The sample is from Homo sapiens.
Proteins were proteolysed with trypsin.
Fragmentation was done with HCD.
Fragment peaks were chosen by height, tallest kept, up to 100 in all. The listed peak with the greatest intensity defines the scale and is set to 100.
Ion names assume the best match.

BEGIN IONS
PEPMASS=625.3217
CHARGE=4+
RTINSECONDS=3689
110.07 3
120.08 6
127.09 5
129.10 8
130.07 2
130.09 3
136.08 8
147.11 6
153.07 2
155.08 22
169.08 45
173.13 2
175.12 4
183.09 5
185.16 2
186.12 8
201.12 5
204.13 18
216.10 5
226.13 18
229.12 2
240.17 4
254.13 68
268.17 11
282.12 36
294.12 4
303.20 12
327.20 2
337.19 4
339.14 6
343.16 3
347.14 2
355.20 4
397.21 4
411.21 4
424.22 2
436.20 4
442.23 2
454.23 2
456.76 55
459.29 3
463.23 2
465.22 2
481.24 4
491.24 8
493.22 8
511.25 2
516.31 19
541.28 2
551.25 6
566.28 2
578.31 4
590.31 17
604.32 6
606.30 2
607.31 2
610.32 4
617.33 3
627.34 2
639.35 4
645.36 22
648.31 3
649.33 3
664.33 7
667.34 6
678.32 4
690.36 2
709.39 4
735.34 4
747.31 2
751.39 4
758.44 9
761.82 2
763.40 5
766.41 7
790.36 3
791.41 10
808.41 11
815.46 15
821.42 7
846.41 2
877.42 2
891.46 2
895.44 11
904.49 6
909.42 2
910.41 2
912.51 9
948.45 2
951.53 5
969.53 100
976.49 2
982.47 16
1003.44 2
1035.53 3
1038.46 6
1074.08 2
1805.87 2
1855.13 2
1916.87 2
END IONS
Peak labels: [(969.53, "y11"), (456.76, "y10++"), (645.36, "y7"), (516.31, "y6"), (204.13, "y2"), (815.46, "y9"), (303.20, "y3"), (268.17, "int. PGL"), (912.51, "y10"), (758.44, "y8"), (129.10, "y1-H2O"), (186.12, "y2-H2O"), (147.11, "y1"), (951.53, "y11-H2O"), (397.21, "int. PGLE"), (578.31, "y12++"), (343.16, "int. EGGV"), (130.09, "y1-NH3"), (459.29, "y5"), (511.25, "int. PGLEGG"), (627.34, "y7-H2O"), (454.23, "int. PGLEG"), (690.36, "y20+++")]
Interpretation: [Carbamyl]-VGTEC[Carbamidomethyl]GNQKVRAWGPGLEGGVVGK 99%
Mods: carbamylation on the N-terminus and carbamidomethylation on C5 | Mass error: +3.2 ppm | Matched intensity: 39% | Cleavages seen: 12 of 23 | Order not fixed by the main ion series: V1-E4, C5-A12, G20-V21